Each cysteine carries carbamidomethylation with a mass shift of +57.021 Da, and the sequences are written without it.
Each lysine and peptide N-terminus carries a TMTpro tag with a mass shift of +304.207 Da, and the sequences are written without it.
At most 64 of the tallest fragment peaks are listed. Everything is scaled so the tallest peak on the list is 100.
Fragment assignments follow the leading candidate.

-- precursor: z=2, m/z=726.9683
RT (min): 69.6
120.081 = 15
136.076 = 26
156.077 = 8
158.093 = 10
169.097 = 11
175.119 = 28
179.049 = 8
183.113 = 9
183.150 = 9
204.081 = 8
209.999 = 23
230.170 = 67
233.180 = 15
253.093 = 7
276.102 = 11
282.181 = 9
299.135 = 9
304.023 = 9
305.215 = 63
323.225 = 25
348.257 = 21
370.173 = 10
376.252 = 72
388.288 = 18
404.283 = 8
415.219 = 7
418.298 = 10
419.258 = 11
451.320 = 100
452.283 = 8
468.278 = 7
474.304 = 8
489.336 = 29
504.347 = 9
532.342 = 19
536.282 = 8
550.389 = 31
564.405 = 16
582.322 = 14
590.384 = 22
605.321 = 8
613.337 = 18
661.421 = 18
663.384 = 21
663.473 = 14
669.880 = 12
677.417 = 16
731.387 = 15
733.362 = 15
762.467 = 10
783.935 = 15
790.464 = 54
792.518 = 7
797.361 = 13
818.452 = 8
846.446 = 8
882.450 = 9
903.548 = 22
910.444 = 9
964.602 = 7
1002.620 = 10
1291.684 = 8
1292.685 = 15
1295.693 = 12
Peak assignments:
* 451.320 = y1
* 550.389 = y2
* 663.473 = y3
* 792.518 = y4
* 964.602 = y6
* 376.252 = b1
* 489.336 = b2
* 590.384 = b3
* 661.421 = b4
* 790.464 = b5
* 903.548 = b6
* 1002.620 = b7
* 348.257 = a1
* 762.467 = a5
* 415.219 = internal LTAE
* 305.215 = cleaved tag
Best hit: ALTAEIVK, 99%
Modifications: only the fixed ones | Calculated monoisotopic mass: 1451.9209 Da | Precursor mass error: +0.8 ppm | Protein: Lon protease homolog, mitochondrial (Lonp1, Q924S5) | Location: 281-288 | Organism: Rattus norvegicus | Order not shown by the fragments: none

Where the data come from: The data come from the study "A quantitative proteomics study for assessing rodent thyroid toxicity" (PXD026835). Sample from Rattus norvegicus. Conditions of this sample: strain: Wistar (RjHan:WI), male; material: liver; fraction: 1. Proteins were proteolysed with trypsin. Recorded with HCD fragmentation (instrument: Q Exactive HF).